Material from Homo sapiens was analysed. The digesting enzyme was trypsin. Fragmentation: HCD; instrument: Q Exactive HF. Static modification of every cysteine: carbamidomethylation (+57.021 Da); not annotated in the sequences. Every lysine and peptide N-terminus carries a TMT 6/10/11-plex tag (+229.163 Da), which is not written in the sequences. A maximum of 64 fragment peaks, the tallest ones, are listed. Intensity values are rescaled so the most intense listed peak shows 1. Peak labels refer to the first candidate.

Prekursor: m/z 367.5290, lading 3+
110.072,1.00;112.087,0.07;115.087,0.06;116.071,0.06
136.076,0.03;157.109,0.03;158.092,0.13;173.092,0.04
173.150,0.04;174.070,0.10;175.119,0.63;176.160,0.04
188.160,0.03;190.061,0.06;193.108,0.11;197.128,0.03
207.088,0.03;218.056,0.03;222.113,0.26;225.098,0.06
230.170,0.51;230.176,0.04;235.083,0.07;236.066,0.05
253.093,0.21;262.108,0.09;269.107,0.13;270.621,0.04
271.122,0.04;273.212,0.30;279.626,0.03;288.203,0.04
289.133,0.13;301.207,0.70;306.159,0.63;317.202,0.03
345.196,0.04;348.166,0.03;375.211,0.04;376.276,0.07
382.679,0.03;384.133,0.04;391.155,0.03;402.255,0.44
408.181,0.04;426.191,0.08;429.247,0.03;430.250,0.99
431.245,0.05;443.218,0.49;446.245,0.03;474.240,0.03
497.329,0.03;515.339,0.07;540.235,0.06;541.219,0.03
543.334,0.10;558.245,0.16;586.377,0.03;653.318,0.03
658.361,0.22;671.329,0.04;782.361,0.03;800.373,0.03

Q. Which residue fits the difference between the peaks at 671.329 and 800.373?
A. The gap amounts to 129.044; the matching residue is glutamate (E) at residue mass 129.043.

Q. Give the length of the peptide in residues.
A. Residue count: 7.

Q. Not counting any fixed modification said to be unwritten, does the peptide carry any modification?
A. Negative.

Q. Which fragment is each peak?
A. 175.119: y1 +R | 306.159: y2 +M | 443.218: y3 +H | 222.113: y3²⁺ | 558.245: y4 +D | 279.626: y4²⁺ | 671.329: y5 +L | 800.373: y6 +E | 301.207: b1 +A | 430.250: b2 +E | 543.334: b3 +L | 658.361: b4 +D | 157.109: y1-H2O | 158.092: y1-NH3 | 289.133: y2-NH3 | 426.191: y3-NH3 | 540.235: y4-H2O | 541.219: y4-NH3 | 270.621: y4-H2O²⁺ | 653.318: y5-H2O | 782.361: y6-H2O | 273.212: a1 | 402.255: a2 | 515.339: a3 | 225.098: internal DH-CO | 253.093: internal DH | 269.107: internal HM | 384.133: internal DHM | 110.072: imm. H | 112.087: imm. R-NH3 | 230.170: tag ion

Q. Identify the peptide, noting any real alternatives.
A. AELDHMR, confident, 99%

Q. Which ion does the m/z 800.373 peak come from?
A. That's y6 at m/z 800.373, in other words the last 6 residues (ELDHMR), charge 1+.